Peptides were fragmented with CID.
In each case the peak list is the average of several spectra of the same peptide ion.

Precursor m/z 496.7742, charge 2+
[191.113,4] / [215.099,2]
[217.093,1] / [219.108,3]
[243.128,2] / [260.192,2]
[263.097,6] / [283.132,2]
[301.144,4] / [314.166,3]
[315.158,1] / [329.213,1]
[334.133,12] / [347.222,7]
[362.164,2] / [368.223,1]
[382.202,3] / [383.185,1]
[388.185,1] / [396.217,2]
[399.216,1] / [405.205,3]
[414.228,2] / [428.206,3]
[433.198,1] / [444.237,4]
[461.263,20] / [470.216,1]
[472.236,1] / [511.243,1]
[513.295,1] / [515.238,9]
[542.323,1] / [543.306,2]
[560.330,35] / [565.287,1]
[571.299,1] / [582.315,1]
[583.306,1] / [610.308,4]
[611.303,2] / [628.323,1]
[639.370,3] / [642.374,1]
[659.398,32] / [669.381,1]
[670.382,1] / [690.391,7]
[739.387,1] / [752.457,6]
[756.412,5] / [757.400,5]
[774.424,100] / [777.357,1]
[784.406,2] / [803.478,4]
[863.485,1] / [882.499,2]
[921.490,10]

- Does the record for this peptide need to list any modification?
  The answer is no.

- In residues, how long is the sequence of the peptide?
  Peptide length = 9 residues.

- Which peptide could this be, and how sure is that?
  AFDVVNSIK
Confidence in the match: confident

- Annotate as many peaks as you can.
  a2 at 191.113; internal-DV at 215.099; b2 at 219.108; y2 at 260.192; internal-FD at 263.097; internal-VNS-H2O at 283.132; internal-VNS at 301.144; internal-DVV at 314.166; internal-NSI at 315.158; y3-H2O at 329.213; b3 at 334.133; y3 at 347.222; internal-FDV at 362.164; a4 at 405.205; internal-VNSI at 414.228; internal-DVVN at 428.206; b4 at 433.198; y4-NH3 at 444.237; y4 at 461.263; y5-H2O at 542.323; y5-NH3 at 543.306; y5 at 560.330; y6-NH3 at 642.374; y6 at 659.398; y7-H2O at 756.412; y7-NH3 at 757.400; y7 at 774.424; y8 at 921.490

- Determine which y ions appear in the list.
  y2, y3, y4, y5, y6, y7 and y8.

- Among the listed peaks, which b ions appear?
  b2, b3 and b4.

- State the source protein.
  Peroxidase 42 (PER42, A5H453), residues 103 to 111.

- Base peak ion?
  That peak, m/z 774.424, is y7: the last 7 residues (DVVNSIK), charge 1+.